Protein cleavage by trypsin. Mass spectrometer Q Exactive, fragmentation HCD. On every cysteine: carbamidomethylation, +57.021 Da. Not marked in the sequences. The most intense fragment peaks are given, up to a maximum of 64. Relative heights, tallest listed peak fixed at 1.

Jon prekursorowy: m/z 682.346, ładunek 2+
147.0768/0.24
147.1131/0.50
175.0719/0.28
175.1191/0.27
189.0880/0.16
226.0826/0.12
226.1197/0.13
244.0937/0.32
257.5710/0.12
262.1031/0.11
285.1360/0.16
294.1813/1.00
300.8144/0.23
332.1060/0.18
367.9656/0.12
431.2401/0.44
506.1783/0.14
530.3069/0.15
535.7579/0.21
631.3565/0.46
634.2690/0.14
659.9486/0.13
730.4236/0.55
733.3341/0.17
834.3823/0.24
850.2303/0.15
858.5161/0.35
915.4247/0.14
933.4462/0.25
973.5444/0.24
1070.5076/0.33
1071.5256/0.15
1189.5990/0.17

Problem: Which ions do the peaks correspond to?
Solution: {"y1+ +K": 147.1131, "y2+ +F": 294.1813, "y3+ +H": 431.2401, "y4+ +V": 530.3069, "y5+ +T": 631.3565, "y6+ +V": 730.4236, "y7+ +K": 858.5161, "y8+ +D": 973.5444, "b2+ +SS": 175.0719, "b3+ +S": 262.1031, "b5+ +ED": 506.1783, "b6+ +K": 634.2690, "b7+ +V": 733.3341, "b8+ +T": 834.3823, "b9+ +V": 933.4462, "b10+ +H": 1070.5076, "b10++": 535.7579, "b3-H2O+": 244.0937, "a2+": 147.0768, "int HF": 285.1360, "int SED": 332.1060}

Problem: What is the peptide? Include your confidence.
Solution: SSSEDKVTVHFK
Assignment confidence: 0.99
Competing matches: nothing close

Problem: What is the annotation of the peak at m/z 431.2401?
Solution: mz=431.2401; ion=y3+; description=the last 3 residues (HFK), charge 1+

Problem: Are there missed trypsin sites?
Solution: 1, after K6.

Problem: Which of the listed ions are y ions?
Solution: y1, y2, y3, y4, y5, y6, y7 and y8.